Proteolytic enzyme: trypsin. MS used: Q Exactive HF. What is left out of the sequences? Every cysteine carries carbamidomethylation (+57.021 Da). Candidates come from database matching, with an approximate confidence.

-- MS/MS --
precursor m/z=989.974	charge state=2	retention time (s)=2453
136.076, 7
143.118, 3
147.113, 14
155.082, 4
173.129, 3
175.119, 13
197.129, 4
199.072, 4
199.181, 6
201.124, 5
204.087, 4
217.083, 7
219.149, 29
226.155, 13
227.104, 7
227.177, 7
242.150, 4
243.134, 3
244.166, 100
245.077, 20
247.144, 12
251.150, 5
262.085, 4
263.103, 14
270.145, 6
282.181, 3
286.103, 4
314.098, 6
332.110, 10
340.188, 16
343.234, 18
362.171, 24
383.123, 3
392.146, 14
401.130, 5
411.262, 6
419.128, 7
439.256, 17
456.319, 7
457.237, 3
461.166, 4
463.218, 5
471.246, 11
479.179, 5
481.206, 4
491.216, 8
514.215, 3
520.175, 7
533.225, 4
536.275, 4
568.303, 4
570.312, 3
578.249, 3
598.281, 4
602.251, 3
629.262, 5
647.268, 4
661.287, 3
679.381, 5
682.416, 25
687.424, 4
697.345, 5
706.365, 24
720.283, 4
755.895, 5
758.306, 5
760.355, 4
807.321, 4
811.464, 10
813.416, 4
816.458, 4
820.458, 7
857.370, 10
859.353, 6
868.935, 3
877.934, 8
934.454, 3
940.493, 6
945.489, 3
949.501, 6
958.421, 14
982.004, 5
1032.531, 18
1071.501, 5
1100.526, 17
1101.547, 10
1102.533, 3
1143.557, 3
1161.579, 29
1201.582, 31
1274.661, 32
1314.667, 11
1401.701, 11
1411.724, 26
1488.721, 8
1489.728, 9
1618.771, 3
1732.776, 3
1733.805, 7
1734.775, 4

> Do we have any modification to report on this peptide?
Negative.

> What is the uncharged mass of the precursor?
1977.933 Da = 2 × (m/z − 1.00728).

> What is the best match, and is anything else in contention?
VFDESSLTCEEPELVPK [99%]

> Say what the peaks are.
y2 244.166, y10 1201.582, a2 219.149, y6 682.416, b3 362.171, y3 343.234, internal PELV 439.256, y9 1100.526, internal PEL 340.188, internal FDE 392.146, y1 147.113, y2-H2O 226.155, b2 247.144, y12 1401.701, y11 1314.667, internal DES 332.110, y7 811.464, y13 iso1 1489.728, y13 1488.721, b4 491.216, y4 456.319, internal TCEE 520.175, internal DES-H2O 314.098, y8 940.493, a4 463.218, internal FDES 479.179, b6-H2O 647.268, b7-H2O 760.355, b5 578.249, y15 1732.776

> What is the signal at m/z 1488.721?
m/z: 1488.721 | Ion: y13 | Description: the last 13 residues (SSLTCEEPELVPK), charge 1+

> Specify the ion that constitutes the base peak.
m/z 244.166 is labelled y2, which refers to the last 2 residues (PK), charge 1+.

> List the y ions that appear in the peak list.
y1, y2, y3, y4, y6, y7, y8, y9, y10, y11, y12, y13 and y15.